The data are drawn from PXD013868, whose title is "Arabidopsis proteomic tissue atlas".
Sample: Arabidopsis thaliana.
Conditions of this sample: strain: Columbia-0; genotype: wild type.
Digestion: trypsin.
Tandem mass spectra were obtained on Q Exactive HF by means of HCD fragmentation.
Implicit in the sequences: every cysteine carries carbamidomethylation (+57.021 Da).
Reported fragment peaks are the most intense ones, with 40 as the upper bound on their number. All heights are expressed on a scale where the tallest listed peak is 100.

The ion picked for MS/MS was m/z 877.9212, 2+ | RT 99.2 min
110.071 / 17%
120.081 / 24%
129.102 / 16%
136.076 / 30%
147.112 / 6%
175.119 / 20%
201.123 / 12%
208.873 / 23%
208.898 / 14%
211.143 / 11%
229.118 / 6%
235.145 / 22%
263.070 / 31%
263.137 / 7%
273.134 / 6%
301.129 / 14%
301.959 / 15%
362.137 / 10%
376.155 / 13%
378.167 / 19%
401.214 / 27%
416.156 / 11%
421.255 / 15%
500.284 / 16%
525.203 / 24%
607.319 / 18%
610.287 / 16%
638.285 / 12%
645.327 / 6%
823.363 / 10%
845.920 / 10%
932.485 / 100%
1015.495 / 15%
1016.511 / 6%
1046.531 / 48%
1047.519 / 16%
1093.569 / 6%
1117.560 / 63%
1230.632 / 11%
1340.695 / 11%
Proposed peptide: YVDM[Oxidation]IANPEVADVFR
Chance of being right: 0.99
Alternatives: none found
Elemental formula: C78H119N19O25S; Precursor mass error: -3.8 ppm; Backbone bonds with an ion: 9 of 14; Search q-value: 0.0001; Measured neutral mass: 1753.828 Da; Residues the ladder does not order: Y1-V2, P8-V10, A11-D12, V13-F14
Fragment matches: 175.119 -> y1 +R; 421.255 -> y3 +VF; 607.319 -> y5 +AD; 932.485 -> y8 +PEV; 1046.531 -> y9 +N; 1117.560 -> y10 +A; 1230.632 -> y11 +I; 263.137 -> b2 +YV; 378.167 -> b3 +D; 525.203 -> b4 +M[Oxidation]; 638.285 -> b5 +I; 823.363 -> b7 +AN; 645.327 -> b6-64; 235.145 -> a2; 610.287 -> a5; 845.920 -> precursor-64^2; 201.123 -> int EV-28; 229.118 -> int EV; 263.070 -> int DM[Oxidation]; 362.137 -> int VDM[Oxidation]; 376.155 -> int DM[Oxidation]I; 120.081 -> Imm-F; 136.076 -> Imm-Y